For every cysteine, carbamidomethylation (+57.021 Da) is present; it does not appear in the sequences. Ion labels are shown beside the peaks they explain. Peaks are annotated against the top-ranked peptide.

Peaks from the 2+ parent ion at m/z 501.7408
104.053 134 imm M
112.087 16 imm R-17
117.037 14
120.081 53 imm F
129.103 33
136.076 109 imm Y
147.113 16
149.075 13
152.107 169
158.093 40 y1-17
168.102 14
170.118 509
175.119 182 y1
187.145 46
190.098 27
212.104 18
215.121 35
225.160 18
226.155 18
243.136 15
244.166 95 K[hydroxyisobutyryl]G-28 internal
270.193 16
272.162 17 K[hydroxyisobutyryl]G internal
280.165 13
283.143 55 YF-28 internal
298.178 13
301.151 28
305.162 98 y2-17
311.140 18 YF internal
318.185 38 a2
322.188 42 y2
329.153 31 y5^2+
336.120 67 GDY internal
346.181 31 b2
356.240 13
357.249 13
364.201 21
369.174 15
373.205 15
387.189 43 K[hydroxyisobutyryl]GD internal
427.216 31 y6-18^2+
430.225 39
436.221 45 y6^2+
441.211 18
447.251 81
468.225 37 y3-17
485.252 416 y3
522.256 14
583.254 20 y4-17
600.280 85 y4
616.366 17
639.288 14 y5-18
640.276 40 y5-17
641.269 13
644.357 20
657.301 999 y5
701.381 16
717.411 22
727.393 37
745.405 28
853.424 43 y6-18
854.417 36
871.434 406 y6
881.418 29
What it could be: {"MK[hydroxyisobutyryl]GDYFR": "very likely, 90%"}
Modified residues: hydroxyisobutyrylation on K2 | Molecular formula: C45H67N11O13S | Precursor error: +3.0 ppm | Stretches of unproven order: none

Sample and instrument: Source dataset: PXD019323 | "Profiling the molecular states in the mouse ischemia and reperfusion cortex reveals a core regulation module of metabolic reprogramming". The biological material was derived from Mus musculus. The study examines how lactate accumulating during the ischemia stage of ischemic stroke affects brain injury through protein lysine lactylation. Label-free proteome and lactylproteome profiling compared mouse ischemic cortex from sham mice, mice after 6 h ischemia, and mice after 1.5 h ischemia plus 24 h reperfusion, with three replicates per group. Brain tissue lysed in 8 M urea, reduced, alkylated, trypsin digested; lactylpeptides enriched with pan anti-lactyllysine antibody beads; nanoLC (EASY-nLC 1000, 15 cm C18) on Q Exactive Plus, DDA top 12. The peptides come from proteins digested with trypsin. Run on Q Exactive Plus, fragmented with HCD.